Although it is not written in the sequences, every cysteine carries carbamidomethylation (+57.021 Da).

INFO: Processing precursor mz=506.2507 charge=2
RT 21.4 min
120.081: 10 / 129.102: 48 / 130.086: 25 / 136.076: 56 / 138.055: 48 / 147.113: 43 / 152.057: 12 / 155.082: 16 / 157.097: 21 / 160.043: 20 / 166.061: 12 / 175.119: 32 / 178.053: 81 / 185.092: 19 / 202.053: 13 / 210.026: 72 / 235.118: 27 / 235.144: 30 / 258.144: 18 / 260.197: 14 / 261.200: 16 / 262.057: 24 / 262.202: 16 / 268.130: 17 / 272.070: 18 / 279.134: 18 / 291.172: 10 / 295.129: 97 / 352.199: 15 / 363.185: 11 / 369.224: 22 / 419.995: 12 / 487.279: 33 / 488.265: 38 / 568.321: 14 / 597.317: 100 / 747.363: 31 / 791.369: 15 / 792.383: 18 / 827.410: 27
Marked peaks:
- 157.097: a2
- 175.119: y1
- 185.092: b2
- 258.144: a3
- 268.130: b3-H2O
- 352.199: y3-NH3
- 369.224: y3
- 597.317: y5
- 827.410: y7
Candidates:
1. SPTEPMPPR 99%
Modified residues: none; Chemical formula: C43H70N12O14S; Calculated monoisotopic mass: 1010.4855 Da; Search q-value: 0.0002; Precursor neutral mass: 1010.487 Da

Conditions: Organism of origin: Homo sapiens. Label-free proteomics of human abdominal subcutaneous and visceral adipose tissue from people with severe obesity undergoing bariatric surgery, follow-up subcutaneous samples 6 months after surgery, and tissue from nonobese controls. The aim is to characterise obesity- and surgery-related changes in adipose mitochondrial and oxidative metabolism pathways. Recorded for this sample: material: subcutaneous abdominal adipose tissue; clinical group: morbid obesity; time: baseline (at surgery). The digest was prepared with trypsin. Spectra were acquired by HCD fragmentation; the instrument was Q Exactive HF.